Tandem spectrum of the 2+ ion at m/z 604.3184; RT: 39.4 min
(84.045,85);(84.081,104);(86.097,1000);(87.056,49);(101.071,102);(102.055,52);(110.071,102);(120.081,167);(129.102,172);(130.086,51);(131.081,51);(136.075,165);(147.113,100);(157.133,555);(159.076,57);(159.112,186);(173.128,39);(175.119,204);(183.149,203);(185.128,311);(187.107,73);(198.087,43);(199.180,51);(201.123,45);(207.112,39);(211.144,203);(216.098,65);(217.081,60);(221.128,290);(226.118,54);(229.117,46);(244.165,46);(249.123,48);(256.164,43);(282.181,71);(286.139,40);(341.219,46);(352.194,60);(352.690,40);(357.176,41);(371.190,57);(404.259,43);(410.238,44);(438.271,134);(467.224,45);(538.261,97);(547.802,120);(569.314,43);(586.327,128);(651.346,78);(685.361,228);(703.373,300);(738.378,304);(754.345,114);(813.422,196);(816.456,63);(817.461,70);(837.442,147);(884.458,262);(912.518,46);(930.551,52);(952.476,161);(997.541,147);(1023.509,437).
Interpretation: AIADVSLAYER (confidence 0.99)
Molecular formula: C53H86N14O18
Calculated mass: 1206.6245 Da
Error: -1.8 ppm
Intensity explained: 49%
Backbone bonds with an ion: 8 of 10
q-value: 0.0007
Specificity: one end was not made by the enzyme
Residues whose order the peaks leave open: A1-I2, Y9-E10
Peak annotations: 84.045 imm. E-H2O | 86.097 imm. L/I | 102.055 imm. E | 136.075 imm. Y | 157.133 a2 | 159.112 VS-CO internal | 173.128 SL-CO internal | 175.119 y1 | 185.128 b2 | 187.107 VS internal | 201.123 SL internal | 256.164 b3 | 286.139 ADV internal | 371.190 b4 | 467.224 y3 | 538.261 y4 | 651.346 y5 | 738.378 y6 | 837.442 y7 | 952.476 y8 | 1023.509 y9

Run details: Proteins were proteolysed with trypsin. Instrument: Orbitrap Fusion; fragmentation: HCD.